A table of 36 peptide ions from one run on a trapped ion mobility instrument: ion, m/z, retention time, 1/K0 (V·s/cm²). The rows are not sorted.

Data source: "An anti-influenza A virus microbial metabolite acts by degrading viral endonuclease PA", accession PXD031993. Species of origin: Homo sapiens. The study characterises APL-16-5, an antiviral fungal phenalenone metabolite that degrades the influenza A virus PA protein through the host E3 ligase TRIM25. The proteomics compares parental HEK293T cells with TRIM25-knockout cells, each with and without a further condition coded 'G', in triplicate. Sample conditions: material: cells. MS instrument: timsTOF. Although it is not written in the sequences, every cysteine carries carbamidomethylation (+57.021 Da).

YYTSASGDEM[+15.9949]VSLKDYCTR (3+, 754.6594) RT 31.2 min; 1/K0 = 0.984
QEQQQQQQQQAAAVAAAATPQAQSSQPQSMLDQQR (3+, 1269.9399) RT 41.1 min; 1/K0 = 1.179
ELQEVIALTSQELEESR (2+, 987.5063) RT 74.9 min; 1/K0 = 1.255
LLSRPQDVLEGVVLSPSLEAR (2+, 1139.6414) RT 71.8 min; 1/K0 = 1.316
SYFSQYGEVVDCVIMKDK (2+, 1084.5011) RT 69.2 min; 1/K0 = 1.344
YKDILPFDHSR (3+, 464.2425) RT 33.6 min; 1/K0 = 0.808
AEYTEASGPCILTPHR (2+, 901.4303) RT 32.5 min; 1/K0 = 1.120
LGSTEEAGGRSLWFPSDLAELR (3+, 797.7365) RT 78.3 min; 1/K0 = 0.962
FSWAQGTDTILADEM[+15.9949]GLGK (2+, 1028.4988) RT 69.8 min; 1/K0 = 1.185
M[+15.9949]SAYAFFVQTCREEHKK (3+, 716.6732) RT 30.4 min; 1/K0 = 0.958
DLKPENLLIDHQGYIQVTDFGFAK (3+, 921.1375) RT 76.1 min; 1/K0 = 1.013
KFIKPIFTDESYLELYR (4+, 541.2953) RT 60.6 min; 1/K0 = 0.832
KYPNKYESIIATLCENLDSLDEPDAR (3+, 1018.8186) RT 77.9 min; 1/K0 = 1.017
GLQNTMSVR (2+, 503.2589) RT 18.9 min; 1/K0 = 0.850
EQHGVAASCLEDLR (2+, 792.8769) RT 29.9 min; 1/K0 = 1.064
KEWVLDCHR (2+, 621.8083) RT 16.6 min; 1/K0 = 0.919
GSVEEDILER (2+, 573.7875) RT 36.3 min; 1/K0 = 0.901
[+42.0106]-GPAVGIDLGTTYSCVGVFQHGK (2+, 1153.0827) RT 70.8 min; 1/K0 = 1.354
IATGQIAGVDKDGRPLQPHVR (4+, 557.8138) RT 24.2 min; 1/K0 = 0.896
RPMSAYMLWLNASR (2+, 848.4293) RT 61.1 min; 1/K0 = 1.097
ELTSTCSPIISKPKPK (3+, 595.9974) RT 17.5 min; 1/K0 = 0.899
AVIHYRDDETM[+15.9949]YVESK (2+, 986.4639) RT 19.7 min; 1/K0 = 1.177
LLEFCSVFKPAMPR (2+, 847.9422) RT 65.3 min; 1/K0 = 1.138
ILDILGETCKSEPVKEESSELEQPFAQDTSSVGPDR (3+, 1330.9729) RT 61.8 min; 1/K0 = 1.224
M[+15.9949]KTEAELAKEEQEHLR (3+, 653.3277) RT 14.5 min; 1/K0 = 0.922
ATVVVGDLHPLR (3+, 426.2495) RT 37.7 min; 1/K0 = 0.787
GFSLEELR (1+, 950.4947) RT 48.6 min; 1/K0 = 1.184
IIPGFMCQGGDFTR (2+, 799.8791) RT 57.3 min; 1/K0 = 1.052
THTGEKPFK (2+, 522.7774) RT 6.7 min; 1/K0 = 0.855
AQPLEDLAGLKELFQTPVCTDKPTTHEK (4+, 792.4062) RT 70.5 min; 1/K0 = 0.999
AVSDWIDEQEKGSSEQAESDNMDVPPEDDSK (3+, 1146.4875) RT 45.3 min; 1/K0 = 1.075
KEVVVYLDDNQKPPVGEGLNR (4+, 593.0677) RT 37.6 min; 1/K0 = 0.900
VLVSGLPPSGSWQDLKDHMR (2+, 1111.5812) RT 55.0 min; 1/K0 = 1.258
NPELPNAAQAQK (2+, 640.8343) RT 17.7 min; 1/K0 = 0.954
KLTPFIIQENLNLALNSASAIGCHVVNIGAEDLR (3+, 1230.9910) RT 87.8 min; 1/K0 = 1.214
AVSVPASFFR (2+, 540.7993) RT 22.9 min; 1/K0 = 0.900